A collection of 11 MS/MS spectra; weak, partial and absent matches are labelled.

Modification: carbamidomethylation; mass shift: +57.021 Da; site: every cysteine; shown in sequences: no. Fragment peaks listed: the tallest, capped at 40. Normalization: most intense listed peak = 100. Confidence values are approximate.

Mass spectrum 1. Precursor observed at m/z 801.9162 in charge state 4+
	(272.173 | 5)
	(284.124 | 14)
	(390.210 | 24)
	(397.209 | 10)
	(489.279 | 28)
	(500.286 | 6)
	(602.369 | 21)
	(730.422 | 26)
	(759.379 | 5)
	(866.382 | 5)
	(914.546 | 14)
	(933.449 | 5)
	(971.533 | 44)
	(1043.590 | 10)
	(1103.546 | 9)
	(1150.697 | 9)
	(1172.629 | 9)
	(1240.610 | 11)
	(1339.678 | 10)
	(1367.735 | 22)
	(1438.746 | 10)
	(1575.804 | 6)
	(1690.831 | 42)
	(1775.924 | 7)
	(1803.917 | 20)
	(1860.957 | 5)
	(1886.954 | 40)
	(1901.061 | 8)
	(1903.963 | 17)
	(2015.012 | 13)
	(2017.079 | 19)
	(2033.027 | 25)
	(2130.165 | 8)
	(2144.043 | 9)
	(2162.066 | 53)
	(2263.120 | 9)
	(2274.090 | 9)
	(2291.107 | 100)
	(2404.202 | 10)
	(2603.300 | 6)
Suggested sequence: RFGVQSEEGIHVVHDLTQEELAQLVGASR
Estimated confidence: 0.99
Alternative assignments: -
Modifications: none
Error: +1.0 ppm
Protein's organism: Streptomyces rimosus
Observed mass: 3203.636 Da
Fragment annotation:
	(272.173 | 5) [none]
	(284.124 | 14) [none]
	(390.210 | 24) [y4]
	(397.209 | 10) [none]
	(489.279 | 28) [y5]
	(500.286 | 6) [none]
	(602.369 | 21) [y6]
	(730.422 | 26) [y7]
	(759.379 | 5) [none]
	(866.382 | 5) [none]
	(914.546 | 14) [y9]
	(933.449 | 5) [b8]
	(971.533 | 44) [none]
	(1043.590 | 10) [y10]
	(1103.546 | 9) [b10]
	(1150.697 | 9) [none]
	(1172.629 | 9) [y11]
	(1240.610 | 11) [b11]
	(1339.678 | 10) [b12]
	(1367.735 | 22) [none]
	(1438.746 | 10) [b13]
	(1575.804 | 6) [b14]
	(1690.831 | 42) [b15]
	(1775.924 | 7) [a16]
	(1803.917 | 20) [b16]
	(1860.957 | 5) [none]
	(1886.954 | 40) [b17-H2O]
	(1901.061 | 8) [none]
	(1903.963 | 17) [none]
	(2015.012 | 13) [b18-H2O]
	(2017.079 | 19) [none]
	(2033.027 | 25) [b18]
	(2130.165 | 8) [none]
	(2144.043 | 9) [b19-H2O]
	(2162.066 | 53) [b19]
	(2263.120 | 9) [a20]
	(2274.090 | 9) [b20-NH3]
	(2291.107 | 100) [b20]
	(2404.202 | 10) [b21]
	(2603.300 | 6) [b23]

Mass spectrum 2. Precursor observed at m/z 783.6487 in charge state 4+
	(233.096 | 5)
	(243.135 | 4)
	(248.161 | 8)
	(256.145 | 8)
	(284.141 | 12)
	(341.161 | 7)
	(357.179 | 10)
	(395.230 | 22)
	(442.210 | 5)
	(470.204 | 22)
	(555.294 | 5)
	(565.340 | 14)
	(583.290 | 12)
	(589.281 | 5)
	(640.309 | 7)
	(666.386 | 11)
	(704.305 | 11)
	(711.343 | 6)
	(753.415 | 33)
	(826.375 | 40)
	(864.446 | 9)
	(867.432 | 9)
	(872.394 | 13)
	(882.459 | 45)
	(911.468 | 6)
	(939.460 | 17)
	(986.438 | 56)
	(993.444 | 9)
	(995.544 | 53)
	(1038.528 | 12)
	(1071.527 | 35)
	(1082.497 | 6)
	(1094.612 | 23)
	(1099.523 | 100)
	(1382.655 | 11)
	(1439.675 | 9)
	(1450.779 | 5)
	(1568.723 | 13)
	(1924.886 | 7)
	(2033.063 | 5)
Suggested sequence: TMAERDPANLPWGELGADIVIESTGIFTK
Estimated confidence: 0.99
Alternative assignments: -
Modifications: none
Error: +0.4 ppm
Protein's organism: Streptomyces rimosus
Observed mass: 3130.566 Da
Fragment annotation:
	(233.096 | 5) [b2]
	(243.135 | 4) [internal EL]
	(248.161 | 8) [y2]
	(256.145 | 8) [internal PW-CO]
	(284.141 | 12) [internal PW]
	(341.161 | 7) [internal PWG]
	(357.179 | 10) [internal GELG]
	(395.230 | 22) [y3]
	(442.210 | 5) [none]
	(470.204 | 22) [internal PWGE]
	(555.294 | 5) [none]
	(565.340 | 14) [y5]
	(583.290 | 12) [internal PWGEL]
	(589.281 | 5) [b5]
	(640.309 | 7) [internal PWGELG]
	(666.386 | 11) [y6]
	(704.305 | 11) [b6]
	(711.343 | 6) [b13-H2O^2+]
	(753.415 | 33) [y7]
	(826.375 | 40) [none]
	(864.446 | 9) [y8-H2O]
	(867.432 | 9) [none]
	(872.394 | 13) [b8]
	(882.459 | 45) [y8]
	(911.468 | 6) [none]
	(939.460 | 17) [none]
	(986.438 | 56) [b9]
	(993.444 | 9) [none]
	(995.544 | 53) [y9]
	(1038.528 | 12) [none]
	(1071.527 | 35) [a10]
	(1082.497 | 6) [b10-NH3]
	(1094.612 | 23) [y10]
	(1099.523 | 100) [b10]
	(1382.655 | 11) [b12]
	(1439.675 | 9) [b13]
	(1450.779 | 5) [y14]
	(1568.723 | 13) [b14]
	(1924.886 | 7) [b18]
	(2033.063 | 5) [y19]

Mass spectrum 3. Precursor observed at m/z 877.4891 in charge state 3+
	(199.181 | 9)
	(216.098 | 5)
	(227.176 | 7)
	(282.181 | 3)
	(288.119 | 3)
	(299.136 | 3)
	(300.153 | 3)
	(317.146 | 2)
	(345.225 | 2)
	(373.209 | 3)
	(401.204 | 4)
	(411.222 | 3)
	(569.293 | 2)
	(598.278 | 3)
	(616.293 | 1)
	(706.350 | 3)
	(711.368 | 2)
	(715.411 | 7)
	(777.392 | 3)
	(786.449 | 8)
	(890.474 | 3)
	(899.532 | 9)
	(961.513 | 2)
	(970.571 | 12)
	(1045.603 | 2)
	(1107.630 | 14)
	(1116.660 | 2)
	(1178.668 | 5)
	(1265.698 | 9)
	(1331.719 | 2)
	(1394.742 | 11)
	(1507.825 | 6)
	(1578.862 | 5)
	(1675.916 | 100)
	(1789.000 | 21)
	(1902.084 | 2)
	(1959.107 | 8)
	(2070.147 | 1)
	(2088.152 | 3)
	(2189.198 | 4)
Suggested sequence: LLSQTEGIIPAIESAHALAGALELGR
Estimated confidence: 0.99
Alternative assignments: -
Modifications: none
Error: +0.6 ppm
Protein's organism: Streptomyces rimosus
Observed mass: 2629.445 Da
Fragment annotation:
	(199.181 | 9) [a2]
	(216.098 | 5) [internal SQ]
	(227.176 | 7) [b2]
	(282.181 | 3) [internal IPA]
	(288.119 | 3) [internal TEG]
	(299.136 | 3) [internal SQT-H2O]
	(300.153 | 3) [internal EGI]
	(317.146 | 2) [internal SQT]
	(345.225 | 2) [y3]
	(373.209 | 3) [none]
	(401.204 | 4) [internal TEGI]
	(411.222 | 3) [internal PAIE]
	(569.293 | 2) [internal PAIESA]
	(598.278 | 3) [none]
	(616.293 | 1) [none]
	(706.350 | 3) [none]
	(711.368 | 2) [b7-H2O]
	(715.411 | 7) [y7]
	(777.392 | 3) [none]
	(786.449 | 8) [y8]
	(890.474 | 3) [none]
	(899.532 | 9) [y9]
	(961.513 | 2) [none]
	(970.571 | 12) [y10]
	(1045.603 | 2) [none]
	(1107.630 | 14) [y11]
	(1116.660 | 2) [none]
	(1178.668 | 5) [y12]
	(1265.698 | 9) [y13]
	(1331.719 | 2) [none]
	(1394.742 | 11) [y14]
	(1507.825 | 6) [y15]
	(1578.862 | 5) [y16]
	(1675.916 | 100) [y17]
	(1789.000 | 21) [y18]
	(1902.084 | 2) [y19]
	(1959.107 | 8) [y20]
	(2070.147 | 1) [y21-H2O]
	(2088.152 | 3) [y21]
	(2189.198 | 4) [y22]

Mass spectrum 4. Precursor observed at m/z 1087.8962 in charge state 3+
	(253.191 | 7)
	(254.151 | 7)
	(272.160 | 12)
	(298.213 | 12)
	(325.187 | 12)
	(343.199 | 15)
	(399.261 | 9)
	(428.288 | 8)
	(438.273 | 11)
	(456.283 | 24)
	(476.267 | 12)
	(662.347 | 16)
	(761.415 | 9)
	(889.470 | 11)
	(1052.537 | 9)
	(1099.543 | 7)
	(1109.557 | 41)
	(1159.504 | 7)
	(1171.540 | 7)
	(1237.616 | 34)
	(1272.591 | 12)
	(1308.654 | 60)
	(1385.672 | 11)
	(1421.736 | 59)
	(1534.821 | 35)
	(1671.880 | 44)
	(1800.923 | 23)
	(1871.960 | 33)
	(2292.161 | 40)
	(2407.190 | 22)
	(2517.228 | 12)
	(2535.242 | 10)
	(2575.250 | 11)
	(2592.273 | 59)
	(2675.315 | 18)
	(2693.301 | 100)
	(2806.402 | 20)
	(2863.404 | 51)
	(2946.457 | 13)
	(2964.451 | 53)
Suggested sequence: ALITGITGQDGSYLAEHLLAQGYQVWGLMR
Estimated confidence: 0.99
Alternative assignments: -
Modifications: none
Error: +0.5 ppm
Protein's organism: Streptomyces rimosus
Observed mass: 3260.667 Da
Fragment annotation:
	(253.191 | 7) [none]
	(254.151 | 7) [internal ITG-H2O]
	(272.160 | 12) [internal ITG]
	(298.213 | 12) [b3]
	(325.187 | 12) [none]
	(343.199 | 15) [none]
	(399.261 | 9) [b4]
	(428.288 | 8) [a5]
	(438.273 | 11) [b5-H2O]
	(456.283 | 24) [b5]
	(476.267 | 12) [y4]
	(662.347 | 16) [y5]
	(761.415 | 9) [y6]
	(889.470 | 11) [y7]
	(1052.537 | 9) [y8]
	(1099.543 | 7) [none]
	(1109.557 | 41) [y9]
	(1159.504 | 7) [none]
	(1171.540 | 7) [none]
	(1237.616 | 34) [y10]
	(1272.591 | 12) [none]
	(1308.654 | 60) [y11]
	(1385.672 | 11) [none]
	(1421.736 | 59) [y12]
	(1534.821 | 35) [y13]
	(1671.880 | 44) [y14]
	(1800.923 | 23) [y15]
	(1871.960 | 33) [y16]
	(2292.161 | 40) [y20]
	(2407.190 | 22) [y21]
	(2517.228 | 12) [y22-H2O]
	(2535.242 | 10) [y22]
	(2575.250 | 11) [y23-NH3]
	(2592.273 | 59) [y23]
	(2675.315 | 18) [y24-H2O]
	(2693.301 | 100) [y24]
	(2806.402 | 20) [y25]
	(2863.404 | 51) [y26]
	(2946.457 | 13) [y27-H2O]
	(2964.451 | 53) [y27]

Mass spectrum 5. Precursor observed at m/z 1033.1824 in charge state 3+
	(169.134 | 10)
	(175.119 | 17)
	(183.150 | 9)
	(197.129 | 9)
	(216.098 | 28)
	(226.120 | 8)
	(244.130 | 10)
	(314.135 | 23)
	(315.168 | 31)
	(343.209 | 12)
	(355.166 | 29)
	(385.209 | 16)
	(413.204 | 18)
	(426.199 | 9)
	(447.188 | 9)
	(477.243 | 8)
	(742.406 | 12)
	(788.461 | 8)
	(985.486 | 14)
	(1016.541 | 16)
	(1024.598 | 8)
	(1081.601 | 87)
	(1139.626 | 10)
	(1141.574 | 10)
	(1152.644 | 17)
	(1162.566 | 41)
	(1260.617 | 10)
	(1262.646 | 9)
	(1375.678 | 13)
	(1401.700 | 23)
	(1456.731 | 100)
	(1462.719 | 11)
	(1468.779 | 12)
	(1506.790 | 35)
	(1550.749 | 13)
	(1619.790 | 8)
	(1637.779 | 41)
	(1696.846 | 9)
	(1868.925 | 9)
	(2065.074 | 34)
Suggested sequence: MAGELRPDVILLDGSEPYGVVSGVEAMHR
Estimated confidence: 0.60
Alternative assignments: another sequence or form (0.40)
Observed mass: 3096.525 Da
Fragment annotation:
	(169.134 | 10) [none]
	(175.119 | 17) [y1]
	(183.150 | 9) [none]
	(197.129 | 9) [none]
	(216.098 | 28) [none]
	(226.120 | 8) [none]
	(244.130 | 10) [none]
	(314.135 | 23) [none]
	(315.168 | 31) [none]
	(343.209 | 12) [none]
	(355.166 | 29) [none]
	(385.209 | 16) [none]
	(413.204 | 18) [none]
	(426.199 | 9) [y3-NH3]
	(447.188 | 9) [none]
	(477.243 | 8) [none]
	(742.406 | 12) [none]
	(788.461 | 8) [none]
	(985.486 | 14) [y9]
	(1016.541 | 16) [none]
	(1024.598 | 8) [none]
	(1081.601 | 87) [none]
	(1139.626 | 10) [none]
	(1141.574 | 10) [y11]
	(1152.644 | 17) [none]
	(1162.566 | 41) [none]
	(1260.617 | 10) [none]
	(1262.646 | 9) [none]
	(1375.678 | 13) [none]
	(1401.700 | 23) [y13]
	(1456.731 | 100) [none]
	(1462.719 | 11) [none]
	(1468.779 | 12) [none]
	(1506.790 | 35) [none]
	(1550.749 | 13) [none]
	(1619.790 | 8) [none]
	(1637.779 | 41) [none]
	(1696.846 | 9) [b16]
	(1868.925 | 9) [none]
	(2065.074 | 34) [none]

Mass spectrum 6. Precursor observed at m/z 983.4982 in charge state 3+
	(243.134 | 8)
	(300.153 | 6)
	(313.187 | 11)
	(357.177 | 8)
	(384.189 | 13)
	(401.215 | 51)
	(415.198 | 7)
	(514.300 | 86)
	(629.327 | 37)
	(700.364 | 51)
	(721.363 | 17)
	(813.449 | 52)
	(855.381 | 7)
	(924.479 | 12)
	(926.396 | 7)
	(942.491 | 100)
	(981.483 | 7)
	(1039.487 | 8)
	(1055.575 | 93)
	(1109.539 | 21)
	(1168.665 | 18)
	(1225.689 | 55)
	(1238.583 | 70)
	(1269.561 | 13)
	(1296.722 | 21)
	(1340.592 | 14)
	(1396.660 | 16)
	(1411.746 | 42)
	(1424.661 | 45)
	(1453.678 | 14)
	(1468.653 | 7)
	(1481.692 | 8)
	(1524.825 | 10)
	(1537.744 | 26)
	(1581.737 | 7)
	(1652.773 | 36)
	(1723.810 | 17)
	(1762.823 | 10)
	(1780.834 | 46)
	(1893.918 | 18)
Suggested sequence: AQLAAEHPYQEWLDAGLIELADLPER
Estimated confidence: 0.99
Alternative assignments: -
Modifications: none
Error: +0.4 ppm
Protein's organism: Streptomyces rimosus
Observed mass: 2947.473 Da
Fragment annotation:
	(243.134 | 8) [internal IE]
	(300.153 | 6) [none]
	(313.187 | 11) [b3]
	(357.177 | 8) [internal LDAG]
	(384.189 | 13) [y3-NH3]
	(401.215 | 51) [y3]
	(415.198 | 7) [internal WLD]
	(514.300 | 86) [y4]
	(629.327 | 37) [y5]
	(700.364 | 51) [y6]
	(721.363 | 17) [b7]
	(813.449 | 52) [y7]
	(855.381 | 7) [none]
	(924.479 | 12) [y8-H2O]
	(926.396 | 7) [none]
	(942.491 | 100) [y8]
	(981.483 | 7) [b9]
	(1039.487 | 8) [none]
	(1055.575 | 93) [y9]
	(1109.539 | 21) [b10]
	(1168.665 | 18) [y10]
	(1225.689 | 55) [y11]
	(1238.583 | 70) [b11]
	(1269.561 | 13) [none]
	(1296.722 | 21) [y12]
	(1340.592 | 14) [none]
	(1396.660 | 16) [a12]
	(1411.746 | 42) [y13]
	(1424.661 | 45) [b12]
	(1453.678 | 14) [none]
	(1468.653 | 7) [none]
	(1481.692 | 8) [none]
	(1524.825 | 10) [y14]
	(1537.744 | 26) [b13]
	(1581.737 | 7) [none]
	(1652.773 | 36) [b14]
	(1723.810 | 17) [b15]
	(1762.823 | 10) [b16-H2O]
	(1780.834 | 46) [b16]
	(1893.918 | 18) [b17]

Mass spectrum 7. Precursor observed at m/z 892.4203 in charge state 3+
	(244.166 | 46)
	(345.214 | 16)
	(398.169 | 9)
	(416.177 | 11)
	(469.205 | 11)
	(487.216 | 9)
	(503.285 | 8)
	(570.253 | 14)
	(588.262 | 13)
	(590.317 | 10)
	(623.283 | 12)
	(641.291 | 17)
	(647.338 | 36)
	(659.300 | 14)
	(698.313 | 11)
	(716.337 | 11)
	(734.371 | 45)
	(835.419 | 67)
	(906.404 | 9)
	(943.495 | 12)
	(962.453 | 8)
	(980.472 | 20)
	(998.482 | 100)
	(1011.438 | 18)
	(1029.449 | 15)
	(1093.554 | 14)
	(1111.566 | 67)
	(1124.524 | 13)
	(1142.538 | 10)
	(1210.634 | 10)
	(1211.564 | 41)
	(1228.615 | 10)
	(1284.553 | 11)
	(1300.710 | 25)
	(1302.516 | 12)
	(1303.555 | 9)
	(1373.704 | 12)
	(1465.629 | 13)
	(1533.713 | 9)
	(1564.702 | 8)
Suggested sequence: AADGTATAGPESLCYVIYTSGSTGTPK
Estimated confidence: 0.99
Alternative assignments: -
Modifications: only the fixed ones
Error: -1.6 ppm
Protein's organism: Streptomyces rimosus
Observed mass: 2674.239 Da
Fragment annotation:
	(244.166 | 46) [y2]
	(345.214 | 16) [y3]
	(398.169 | 9) [b5-H2O]
	(416.177 | 11) [b5]
	(469.205 | 11) [b6-H2O]
	(487.216 | 9) [b6]
	(503.285 | 8) [y5]
	(570.253 | 14) [b7-H2O]
	(588.262 | 13) [b7]
	(590.317 | 10) [y6]
	(623.283 | 12) [none]
	(641.291 | 17) [b8-H2O]
	(647.338 | 36) [y7]
	(659.300 | 14) [b8]
	(698.313 | 11) [b9-H2O]
	(716.337 | 11) [none]
	(734.371 | 45) [y8]
	(835.419 | 67) [y9]
	(906.404 | 9) [none]
	(943.495 | 12) [none]
	(962.453 | 8) [none]
	(980.472 | 20) [y18^2+]
	(998.482 | 100) [y10]
	(1011.438 | 18) [b12-H2O]
	(1029.449 | 15) [b12]
	(1093.554 | 14) [y11-H2O]
	(1111.566 | 67) [y11]
	(1124.524 | 13) [b13-H2O]
	(1142.538 | 10) [b13]
	(1210.634 | 10) [y12]
	(1211.564 | 41) [none]
	(1228.615 | 10) [none]
	(1284.553 | 11) [b14-H2O]
	(1300.710 | 25) [none]
	(1302.516 | 12) [none]
	(1303.555 | 9) [none]
	(1373.704 | 12) [y13]
	(1465.629 | 13) [b15]
	(1533.713 | 9) [none]
	(1564.702 | 8) [b16]

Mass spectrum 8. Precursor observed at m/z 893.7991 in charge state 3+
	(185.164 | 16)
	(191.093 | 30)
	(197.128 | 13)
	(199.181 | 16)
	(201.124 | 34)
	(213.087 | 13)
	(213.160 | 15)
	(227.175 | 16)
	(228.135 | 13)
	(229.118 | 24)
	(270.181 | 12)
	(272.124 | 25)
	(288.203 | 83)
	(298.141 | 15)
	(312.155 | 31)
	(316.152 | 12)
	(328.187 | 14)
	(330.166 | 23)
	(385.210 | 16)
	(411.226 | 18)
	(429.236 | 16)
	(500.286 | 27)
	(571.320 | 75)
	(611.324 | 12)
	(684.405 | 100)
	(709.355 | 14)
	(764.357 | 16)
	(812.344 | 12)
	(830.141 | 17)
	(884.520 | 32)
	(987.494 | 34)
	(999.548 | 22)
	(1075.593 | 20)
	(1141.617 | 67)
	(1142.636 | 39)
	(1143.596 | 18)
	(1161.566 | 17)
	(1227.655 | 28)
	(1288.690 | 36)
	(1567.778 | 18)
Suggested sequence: LDTVVVSSQHASDIDLDSLLAPDIR
Estimated confidence: 0.90
Alternative assignments: -
Modifications: none
Error: -0.3 ppm
Protein's organism: Streptomyces rimosus
Observed mass: 2678.375 Da
Fragment annotation:
	(185.164 | 16) [none]
	(191.093 | 30) [none]
	(197.128 | 13) [none]
	(199.181 | 16) [internal LL-CO]
	(201.124 | 34) [a2]
	(213.087 | 13) [internal PD]
	(213.160 | 15) [none]
	(227.175 | 16) [internal LL]
	(228.135 | 13) [none]
	(229.118 | 24) [b2]
	(270.181 | 12) [none]
	(272.124 | 25) [none]
	(288.203 | 83) [y2]
	(298.141 | 15) [internal DTV-H2O]
	(312.155 | 31) [b3-H2O]
	(316.152 | 12) [internal DTV]
	(328.187 | 14) [none]
	(330.166 | 23) [b3]
	(385.210 | 16) [none]
	(411.226 | 18) [b4-H2O]
	(429.236 | 16) [b4]
	(500.286 | 27) [y4]
	(571.320 | 75) [y5]
	(611.324 | 12) [none]
	(684.405 | 100) [y6]
	(709.355 | 14) [none]
	(764.357 | 16) [none]
	(812.344 | 12) [none]
	(830.141 | 17) [none]
	(884.520 | 32) [y8]
	(987.494 | 34) [none]
	(999.548 | 22) [y9]
	(1075.593 | 20) [none]
	(1141.617 | 67) [none]
	(1142.636 | 39) [none]
	(1143.596 | 18) [none]
	(1161.566 | 17) [none]
	(1227.655 | 28) [y11]
	(1288.690 | 36) [none]
	(1567.778 | 18) [none]

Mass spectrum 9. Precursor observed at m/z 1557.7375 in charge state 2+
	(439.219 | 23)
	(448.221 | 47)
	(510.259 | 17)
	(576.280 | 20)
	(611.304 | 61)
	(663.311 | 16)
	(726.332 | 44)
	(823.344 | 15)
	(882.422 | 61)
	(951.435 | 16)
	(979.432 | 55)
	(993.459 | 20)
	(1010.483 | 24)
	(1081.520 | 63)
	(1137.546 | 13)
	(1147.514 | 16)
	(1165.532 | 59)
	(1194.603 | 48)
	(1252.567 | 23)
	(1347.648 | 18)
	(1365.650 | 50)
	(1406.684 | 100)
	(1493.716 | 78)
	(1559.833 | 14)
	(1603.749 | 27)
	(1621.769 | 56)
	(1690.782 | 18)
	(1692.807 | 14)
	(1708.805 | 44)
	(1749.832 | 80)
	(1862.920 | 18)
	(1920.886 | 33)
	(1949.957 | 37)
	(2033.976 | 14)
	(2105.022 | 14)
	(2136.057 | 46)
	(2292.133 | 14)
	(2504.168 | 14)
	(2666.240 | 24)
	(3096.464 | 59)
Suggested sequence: KGFDGASCGVSVSIGAQSPDIAQGVDTAYEK
Estimated confidence: 0.99
Alternative assignments: -
Modifications: only the fixed ones
Error: -0.2 ppm
Protein's organism: Streptomyces rimosus
Observed mass: 3113.460 Da
Fragment annotation:
	(439.219 | 23) [y3]
	(448.221 | 47) [b4]
	(510.259 | 17) [y4]
	(576.280 | 20) [b6]
	(611.304 | 61) [y5]
	(663.311 | 16) [b7]
	(726.332 | 44) [y6]
	(823.344 | 15) [b8]
	(882.422 | 61) [y8]
	(951.435 | 16) [a10]
	(979.432 | 55) [b10]
	(993.459 | 20) [y9-NH3]
	(1010.483 | 24) [y9]
	(1081.520 | 63) [y10]
	(1137.546 | 13) [a12]
	(1147.514 | 16) [b12-H2O]
	(1165.532 | 59) [b12]
	(1194.603 | 48) [y11]
	(1252.567 | 23) [b13]
	(1347.648 | 18) [b14-H2O]
	(1365.650 | 50) [b14]
	(1406.684 | 100) [y13]
	(1493.716 | 78) [b16]
	(1559.833 | 14) [none]
	(1603.749 | 27) [b17-H2O]
	(1621.769 | 56) [b17]
	(1690.782 | 18) [b18-H2O]
	(1692.807 | 14) [y16]
	(1708.805 | 44) [b18]
	(1749.832 | 80) [y17]
	(1862.920 | 18) [y18]
	(1920.886 | 33) [b20]
	(1949.957 | 37) [y19]
	(2033.976 | 14) [b21]
	(2105.022 | 14) [b22]
	(2136.057 | 46) [y21]
	(2292.133 | 14) [y23]
	(2504.168 | 14) [b26]
	(2666.240 | 24) [none]
	(3096.464 | 59) [none]

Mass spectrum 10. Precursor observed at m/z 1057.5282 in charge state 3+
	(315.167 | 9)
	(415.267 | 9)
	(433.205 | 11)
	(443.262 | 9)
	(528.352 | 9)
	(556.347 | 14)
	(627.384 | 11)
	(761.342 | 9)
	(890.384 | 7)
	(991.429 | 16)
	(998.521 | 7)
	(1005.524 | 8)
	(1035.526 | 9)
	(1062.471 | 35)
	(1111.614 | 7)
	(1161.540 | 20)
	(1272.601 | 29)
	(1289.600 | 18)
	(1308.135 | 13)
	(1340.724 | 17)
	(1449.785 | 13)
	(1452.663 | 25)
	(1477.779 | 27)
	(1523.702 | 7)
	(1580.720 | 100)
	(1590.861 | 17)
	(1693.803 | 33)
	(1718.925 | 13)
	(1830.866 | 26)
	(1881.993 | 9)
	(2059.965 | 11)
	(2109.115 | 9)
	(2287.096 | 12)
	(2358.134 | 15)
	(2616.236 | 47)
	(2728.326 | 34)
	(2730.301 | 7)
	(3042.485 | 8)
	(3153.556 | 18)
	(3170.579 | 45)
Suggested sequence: KTNVIAGEAGGITQHIGAYQVATEVNDEER
Estimated confidence: 0.99
Alternative assignments: -
Modifications: none
Error: -0.4 ppm
Protein's organism: Streptomyces rimosus
Observed mass: 3169.563 Da
Fragment annotation:
	(315.167 | 9) [internal TNV]
	(415.267 | 9) [a4]
	(433.205 | 11) [y3]
	(443.262 | 9) [b4]
	(528.352 | 9) [a5]
	(556.347 | 14) [b5]
	(627.384 | 11) [b6]
	(761.342 | 9) [y6]
	(890.384 | 7) [y7]
	(991.429 | 16) [y8]
	(998.521 | 7) [b11]
	(1005.524 | 8) [b20^2+]
	(1035.526 | 9) [none]
	(1062.471 | 35) [y9]
	(1111.614 | 7) [b12]
	(1161.540 | 20) [y10]
	(1272.601 | 29) [y24^2+]
	(1289.600 | 18) [y11]
	(1308.135 | 13) [y25^2+]
	(1340.724 | 17) [b14]
	(1449.785 | 13) [a15]
	(1452.663 | 25) [y12]
	(1477.779 | 27) [b15]
	(1523.702 | 7) [y13]
	(1580.720 | 100) [y14]
	(1590.861 | 17) [b16]
	(1693.803 | 33) [y15]
	(1718.925 | 13) [b18]
	(1830.866 | 26) [y16]
	(1881.993 | 9) [b19]
	(2059.965 | 11) [y18]
	(2109.115 | 9) [b21]
	(2287.096 | 12) [y21]
	(2358.134 | 15) [y22]
	(2616.236 | 47) [none]
	(2728.326 | 34) [y26]
	(2730.301 | 7) [none]
	(3042.485 | 8) [y29]
	(3153.556 | 18) [none]
	(3170.579 | 45) [precursor]

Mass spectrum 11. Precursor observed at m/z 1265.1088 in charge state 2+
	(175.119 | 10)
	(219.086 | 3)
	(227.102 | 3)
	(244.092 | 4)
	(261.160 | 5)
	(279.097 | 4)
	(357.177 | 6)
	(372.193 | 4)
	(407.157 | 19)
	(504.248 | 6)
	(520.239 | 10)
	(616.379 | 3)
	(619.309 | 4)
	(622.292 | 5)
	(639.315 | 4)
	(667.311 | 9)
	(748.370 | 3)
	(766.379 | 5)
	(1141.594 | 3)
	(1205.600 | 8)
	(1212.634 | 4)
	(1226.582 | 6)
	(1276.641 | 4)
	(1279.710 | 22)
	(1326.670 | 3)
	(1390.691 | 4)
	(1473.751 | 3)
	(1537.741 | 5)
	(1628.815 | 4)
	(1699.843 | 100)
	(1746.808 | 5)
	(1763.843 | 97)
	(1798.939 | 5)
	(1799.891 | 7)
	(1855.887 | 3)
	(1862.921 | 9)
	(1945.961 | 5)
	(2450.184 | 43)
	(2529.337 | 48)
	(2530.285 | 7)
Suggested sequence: YDQLFVPEFNAGAM(ox)ENAGAVTIR
Estimated confidence: 0.99
Alternative assignments: -
Modifications: oxidation on M14
Error: +1.0 ppm
Protein's organism: Streptomyces rimosus
Observed mass: 2528.203 Da
Fragment annotation:
	(175.119 | 10) [y1]
	(219.086 | 3) [none]
	(227.102 | 3) [none]
	(244.092 | 4) [none]
	(261.160 | 5) [none]
	(279.097 | 4) [b2]
	(357.177 | 6) [internal DQL]
	(372.193 | 4) [none]
	(407.157 | 19) [b3]
	(504.248 | 6) [internal DQLF]
	(520.239 | 10) [b4]
	(616.379 | 3) [y6]
	(619.309 | 4) [none]
	(622.292 | 5) [none]
	(639.315 | 4) [a5]
	(667.311 | 9) [b5]
	(748.370 | 3) [b6-H2O]
	(766.379 | 5) [b6]
	(1141.594 | 3) [y12-CH4SO]
	(1205.600 | 8) [y12]
	(1212.634 | 4) [y13-CH4SO]
	(1226.582 | 6) [none]
	(1276.641 | 4) [y13]
	(1279.710 | 22) [none]
	(1326.670 | 3) [none]
	(1390.691 | 4) [y14]
	(1473.751 | 3) [y15-CH4SO]
	(1537.741 | 5) [y15]
	(1628.815 | 4) [none]
	(1699.843 | 100) [y17-CH4SO]
	(1746.808 | 5) [y17-NH3]
	(1763.843 | 97) [y17]
	(1798.939 | 5) [none]
	(1799.891 | 7) [none]
	(1855.887 | 3) [none]
	(1862.921 | 9) [y18]
	(1945.961 | 5) [none]
	(2450.184 | 43) [none]
	(2529.337 | 48) [none]
	(2530.285 | 7) [none]

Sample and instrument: Sampled organism(s): Streptomyces rimosus subsp. rimosus. Digestion: trypsin. Tandem mass spectra were obtained on Q Exactive HF. Fragment m/z values are singly charged equivalents where a charge could be assigned, and as recorded otherwise.